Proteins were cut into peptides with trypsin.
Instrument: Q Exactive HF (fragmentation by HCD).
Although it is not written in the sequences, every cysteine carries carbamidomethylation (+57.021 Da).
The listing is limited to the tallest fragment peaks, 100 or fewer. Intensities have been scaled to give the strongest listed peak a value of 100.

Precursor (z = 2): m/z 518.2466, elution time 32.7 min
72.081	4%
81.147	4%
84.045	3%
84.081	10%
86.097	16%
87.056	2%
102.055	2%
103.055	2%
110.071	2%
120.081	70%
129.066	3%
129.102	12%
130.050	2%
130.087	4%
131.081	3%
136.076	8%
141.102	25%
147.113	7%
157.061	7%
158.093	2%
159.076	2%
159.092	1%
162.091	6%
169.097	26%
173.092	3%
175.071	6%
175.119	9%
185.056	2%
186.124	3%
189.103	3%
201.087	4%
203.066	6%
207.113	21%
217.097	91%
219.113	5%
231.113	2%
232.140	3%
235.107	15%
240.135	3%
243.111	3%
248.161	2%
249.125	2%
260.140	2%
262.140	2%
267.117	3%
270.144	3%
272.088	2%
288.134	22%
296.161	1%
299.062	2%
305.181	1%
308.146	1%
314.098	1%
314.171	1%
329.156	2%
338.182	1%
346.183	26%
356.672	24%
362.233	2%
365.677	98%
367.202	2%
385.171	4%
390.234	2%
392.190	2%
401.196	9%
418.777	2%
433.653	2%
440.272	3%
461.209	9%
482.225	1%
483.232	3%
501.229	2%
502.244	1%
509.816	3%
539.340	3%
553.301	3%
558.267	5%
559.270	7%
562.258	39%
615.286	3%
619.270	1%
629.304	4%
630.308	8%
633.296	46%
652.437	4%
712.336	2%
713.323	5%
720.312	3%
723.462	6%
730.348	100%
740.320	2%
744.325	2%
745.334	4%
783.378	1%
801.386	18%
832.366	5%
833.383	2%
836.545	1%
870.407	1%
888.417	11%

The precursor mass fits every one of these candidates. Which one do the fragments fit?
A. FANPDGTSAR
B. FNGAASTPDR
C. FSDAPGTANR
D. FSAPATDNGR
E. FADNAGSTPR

D, peptide FSAPATDNGR.

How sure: confident
Ions assigned:
mz,ion
175.12,y1
232.14,y2
346.18,y3
461.21,y4
562.26,y5
633.30,y6
730.35,y7
365.68,y7^2
801.39,y8
401.20,y8^2
888.42,y9
235.11,b2
158.09,y1-NH3
329.16,y3-NH3
615.29,y6-H2O
308.15,y6-H2O^2
712.34,y7-H2O
713.32,y7-NH3
356.67,y7-H2O^2
783.38,y8-H2O
392.19,y8-H2O^2
870.41,y9-H2O
217.10,b2-H2O
288.13,b3-H2O
207.11,a2
131.08,int SA-CO
141.10,int AP-CO
159.08,int SA
169.10,int AP
173.09,int AT
240.14,int APA
270.14,int PAT
385.17,int PATD
87.06,imm N
120.08,imm F
Looks chimeric with: EALALVHKR [z=2] - b2 201.09, b3 314.17, y3 440.27, y4 539.34, y6 723.46, y7 836.55